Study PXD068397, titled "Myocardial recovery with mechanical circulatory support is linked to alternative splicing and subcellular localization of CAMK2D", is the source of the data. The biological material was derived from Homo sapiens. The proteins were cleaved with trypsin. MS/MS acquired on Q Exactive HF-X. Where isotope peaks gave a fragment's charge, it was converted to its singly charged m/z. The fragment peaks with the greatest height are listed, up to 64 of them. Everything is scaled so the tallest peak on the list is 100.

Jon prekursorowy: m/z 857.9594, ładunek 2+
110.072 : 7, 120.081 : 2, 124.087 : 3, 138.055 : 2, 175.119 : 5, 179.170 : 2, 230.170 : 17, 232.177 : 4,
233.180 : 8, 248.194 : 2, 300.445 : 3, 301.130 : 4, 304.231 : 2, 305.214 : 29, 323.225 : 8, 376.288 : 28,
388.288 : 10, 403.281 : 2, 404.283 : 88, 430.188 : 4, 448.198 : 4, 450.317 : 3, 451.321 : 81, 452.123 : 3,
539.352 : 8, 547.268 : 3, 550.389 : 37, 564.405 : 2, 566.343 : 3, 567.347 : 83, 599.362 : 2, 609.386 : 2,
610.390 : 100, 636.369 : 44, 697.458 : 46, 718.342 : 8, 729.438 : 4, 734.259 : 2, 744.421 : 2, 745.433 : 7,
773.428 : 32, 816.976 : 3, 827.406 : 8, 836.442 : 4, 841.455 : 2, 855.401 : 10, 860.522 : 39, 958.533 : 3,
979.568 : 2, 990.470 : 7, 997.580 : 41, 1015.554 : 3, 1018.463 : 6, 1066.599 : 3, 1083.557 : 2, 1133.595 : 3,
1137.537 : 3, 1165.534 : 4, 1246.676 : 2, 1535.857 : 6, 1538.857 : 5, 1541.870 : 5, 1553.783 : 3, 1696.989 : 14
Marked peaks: 451.321 y1 +K[+304.2071]; 550.389 y2 +V; 697.458 y3 +F; 860.522 y4 +Y; 997.580 y5 +H; 404.283 b1 +[+304.2071]-V; 567.347 b2 +Y; 718.342 b3 +C[+47.9847]; 855.401 b4 +H; 1018.463 b5 +Y; 1165.534 b6 +F; 376.288 a1; 539.352 a2; 827.406 a4; 990.470 a5; 1137.537 a6; 301.130 internal-HY; 448.198 internal-HYF; 452.123 internal-YC[+47.9847]H; 547.268 internal-HYFV; 110.072 immonium H; 120.081 immonium F; 305.214 whole tag
Ranked matches: {"[+304.2071]-VYC[+47.9847]HYFVK[+304.2071]": 0.90}
Modifications: a TMTpro tag on the N-terminus, trioxidation on C3 and a TMTpro tag on K8
Elemental formula: C68[13C]14H121N13[15N]4O20S
Matched intensity: 62%
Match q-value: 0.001
Protein: Large ribosomal subunit protein uL22m (MRPL22, Q9NWU5)
Position in protein: 164-171
Organism: Homo sapiens
Measured neutral mass: 1713.904 Da